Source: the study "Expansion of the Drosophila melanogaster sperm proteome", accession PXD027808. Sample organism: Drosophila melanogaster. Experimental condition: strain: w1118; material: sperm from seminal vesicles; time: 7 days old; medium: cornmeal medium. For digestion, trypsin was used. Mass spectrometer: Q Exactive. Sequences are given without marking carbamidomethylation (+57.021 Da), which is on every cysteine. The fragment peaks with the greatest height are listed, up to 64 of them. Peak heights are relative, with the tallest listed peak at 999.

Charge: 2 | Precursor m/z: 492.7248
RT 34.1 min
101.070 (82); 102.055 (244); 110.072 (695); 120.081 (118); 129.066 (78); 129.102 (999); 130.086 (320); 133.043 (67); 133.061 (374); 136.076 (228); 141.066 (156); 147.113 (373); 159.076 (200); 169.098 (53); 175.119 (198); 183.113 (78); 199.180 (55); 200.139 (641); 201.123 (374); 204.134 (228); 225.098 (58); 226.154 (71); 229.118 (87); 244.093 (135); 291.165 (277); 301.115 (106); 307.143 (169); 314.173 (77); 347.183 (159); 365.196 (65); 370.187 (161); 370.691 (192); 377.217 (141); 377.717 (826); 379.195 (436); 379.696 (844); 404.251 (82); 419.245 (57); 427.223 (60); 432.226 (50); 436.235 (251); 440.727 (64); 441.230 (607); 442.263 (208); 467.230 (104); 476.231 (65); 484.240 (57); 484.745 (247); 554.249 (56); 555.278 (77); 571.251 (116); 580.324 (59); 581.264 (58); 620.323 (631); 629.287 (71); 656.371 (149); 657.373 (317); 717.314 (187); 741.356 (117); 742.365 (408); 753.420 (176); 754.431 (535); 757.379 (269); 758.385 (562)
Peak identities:
ion	m/z
y1-H2O	129.102
y1	147.113
y1-NH3	130.086
Y immonium	136.076
y2	307.143
b2	244.093
y6	741.356
y4	571.251
b3	301.115
Q immonium	101.070
C(cam) immonium	133.043
Match: DQGIYTCK (good, 90%)
Mass error: -3.2 ppm
Explained intensity: 18%
Backbone bonds with an ion: 5 of 7
Protein match: Titin (sls, Q9I7U4)
Precursor neutral mass: 983.435 Da